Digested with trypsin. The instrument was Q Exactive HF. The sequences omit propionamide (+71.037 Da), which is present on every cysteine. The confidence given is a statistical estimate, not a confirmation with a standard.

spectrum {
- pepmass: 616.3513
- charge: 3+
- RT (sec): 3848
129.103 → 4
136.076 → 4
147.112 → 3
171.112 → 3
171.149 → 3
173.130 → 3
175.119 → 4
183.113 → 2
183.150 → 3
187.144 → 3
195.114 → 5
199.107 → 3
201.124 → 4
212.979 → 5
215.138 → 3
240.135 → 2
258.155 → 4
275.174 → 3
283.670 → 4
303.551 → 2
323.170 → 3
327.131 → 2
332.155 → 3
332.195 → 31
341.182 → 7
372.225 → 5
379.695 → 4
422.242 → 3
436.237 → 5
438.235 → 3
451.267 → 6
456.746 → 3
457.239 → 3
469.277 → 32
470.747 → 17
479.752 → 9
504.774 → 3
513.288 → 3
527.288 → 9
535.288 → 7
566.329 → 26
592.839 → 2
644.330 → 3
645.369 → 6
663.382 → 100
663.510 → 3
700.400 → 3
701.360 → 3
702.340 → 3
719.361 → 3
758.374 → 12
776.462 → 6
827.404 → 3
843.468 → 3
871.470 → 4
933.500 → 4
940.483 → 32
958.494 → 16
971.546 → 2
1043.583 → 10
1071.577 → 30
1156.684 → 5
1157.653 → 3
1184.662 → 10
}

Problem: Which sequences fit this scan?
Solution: TRPTSTGGLSLLPPPPGAK [confident, 99%]

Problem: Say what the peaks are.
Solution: 663.382 = y7; 469.277 = y5; 940.483 = b10-H2O; 332.195 = y7^2; 1071.577 = b11; 566.329 = y6; 470.747 = b10-H2O^2; 958.494 = b10; 758.374 = b8; 1184.662 = b12; 1043.583 = a11; 479.752 = b10^2; 527.288 = b11-H2O^2; 776.462 = y8; 436.237 = b9^2; 195.114 = int PP; 372.225 = y4; 129.103 = y1-H2O; 258.155 = b2; 871.470 = b9; 283.670 = y6^2; 201.124 = y2-NH3; 379.695 = b8^2; 701.360 = b7; 147.112 = y1; 199.107 = int PT; 171.112 = int GL; 644.330 = b6; 843.468 = a9; 275.174 = y3; 323.170 = int PPGA; 592.839 = b12^2

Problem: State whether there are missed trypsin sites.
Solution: There are none.

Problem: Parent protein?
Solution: NECAP endocytosis associated 2 (NECAP2, A0A452DJD5), residues 177 to 195.

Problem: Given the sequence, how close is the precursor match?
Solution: The calculated m/z is 616.3510, so the error is +0.4 ppm.

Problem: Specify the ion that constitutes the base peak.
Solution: m/z 663.382 = y7; the last 7 residues (PPPPGAK), charge 1+.